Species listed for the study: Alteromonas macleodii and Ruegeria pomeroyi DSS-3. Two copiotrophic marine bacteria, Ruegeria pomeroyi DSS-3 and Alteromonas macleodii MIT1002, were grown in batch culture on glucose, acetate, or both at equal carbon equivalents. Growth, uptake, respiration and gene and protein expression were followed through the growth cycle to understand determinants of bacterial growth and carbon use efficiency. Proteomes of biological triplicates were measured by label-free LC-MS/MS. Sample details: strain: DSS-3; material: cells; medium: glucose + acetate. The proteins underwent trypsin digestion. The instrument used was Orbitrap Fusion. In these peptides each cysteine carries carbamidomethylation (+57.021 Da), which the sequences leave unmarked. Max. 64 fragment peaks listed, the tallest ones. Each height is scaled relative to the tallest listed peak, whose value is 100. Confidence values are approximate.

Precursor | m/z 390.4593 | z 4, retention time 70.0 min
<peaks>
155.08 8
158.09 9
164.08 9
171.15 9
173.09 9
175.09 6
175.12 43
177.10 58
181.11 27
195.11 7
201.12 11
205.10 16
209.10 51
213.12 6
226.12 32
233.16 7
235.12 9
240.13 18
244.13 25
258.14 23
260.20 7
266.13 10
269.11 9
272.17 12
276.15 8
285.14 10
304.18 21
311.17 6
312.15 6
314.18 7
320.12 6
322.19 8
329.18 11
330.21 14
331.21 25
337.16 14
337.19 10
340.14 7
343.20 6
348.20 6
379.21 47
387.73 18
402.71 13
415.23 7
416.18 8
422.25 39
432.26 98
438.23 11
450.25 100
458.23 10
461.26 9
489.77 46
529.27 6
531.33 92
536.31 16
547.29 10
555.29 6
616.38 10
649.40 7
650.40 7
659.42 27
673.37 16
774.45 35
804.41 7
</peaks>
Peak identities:
158.09,y1-17
175.12,y1
177.10,int(GF-28)
181.11,a2
201.12,int(VT)
205.10,int(GF)
209.10,b2
244.13,int(DK)
304.18,b3-18
314.18,y3-17
320.12,int(GFD)
322.19,b3
330.21,y6^2
331.21,y3
343.20,int(DKV)
379.21,b4
387.73,y7^2
415.23,y4-17
422.25,a5
432.26,y4
450.25,b5
461.26,y8^2
489.77,y9^2
531.33,y5
555.29,y10^2
659.42,y6
774.45,y7
Top candidate: HALGAMGFDKVTGVR
Match probability: 0.99
Matched intensity: 69%
Taxon: Ruegeria pomeroyi
Order taken from the database: H1-A2, G13-V14
Apparently also in the isolation window: KEAEETAMHFLEK, charge 4, m/z 391.44; its peaks: b2 258.14, y2 276.15, b3 329.18, b4 458.23, y4 536.31, y5 673.37, y6 804.41